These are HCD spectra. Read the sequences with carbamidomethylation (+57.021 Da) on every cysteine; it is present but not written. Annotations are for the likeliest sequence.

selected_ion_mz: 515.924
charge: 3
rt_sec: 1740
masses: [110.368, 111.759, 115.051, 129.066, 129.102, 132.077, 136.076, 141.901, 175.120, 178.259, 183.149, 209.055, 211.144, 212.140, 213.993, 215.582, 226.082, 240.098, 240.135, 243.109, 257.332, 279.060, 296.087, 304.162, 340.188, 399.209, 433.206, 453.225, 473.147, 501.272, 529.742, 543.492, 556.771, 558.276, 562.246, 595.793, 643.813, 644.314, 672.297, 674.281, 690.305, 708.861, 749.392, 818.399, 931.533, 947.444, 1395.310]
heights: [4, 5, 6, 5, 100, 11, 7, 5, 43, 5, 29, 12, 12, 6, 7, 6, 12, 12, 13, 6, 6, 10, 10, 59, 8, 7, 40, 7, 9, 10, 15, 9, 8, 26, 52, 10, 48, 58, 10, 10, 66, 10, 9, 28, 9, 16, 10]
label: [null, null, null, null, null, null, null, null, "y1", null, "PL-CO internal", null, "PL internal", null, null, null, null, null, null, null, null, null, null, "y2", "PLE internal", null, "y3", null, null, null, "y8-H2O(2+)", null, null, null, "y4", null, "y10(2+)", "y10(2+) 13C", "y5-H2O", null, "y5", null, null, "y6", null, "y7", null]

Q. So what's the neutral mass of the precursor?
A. The m/z less the proton mass (1.00728), all multiplied by 3, is 1544.750 Da.

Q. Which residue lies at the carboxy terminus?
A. R = arginine.

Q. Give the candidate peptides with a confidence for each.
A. MKPLEEKQEEER
Assignment confidence: 0.98

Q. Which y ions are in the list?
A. y1, y2, y3, y4, y5, y6, y7 and y10.

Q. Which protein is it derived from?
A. 26S proteasome regulatory subunit 4 (PSMC1, P62191), residues 85 to 96.

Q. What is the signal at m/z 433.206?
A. The signal at m/z 433.206 corresponds to y3, namely the last 3 residues (EER), charge 1+.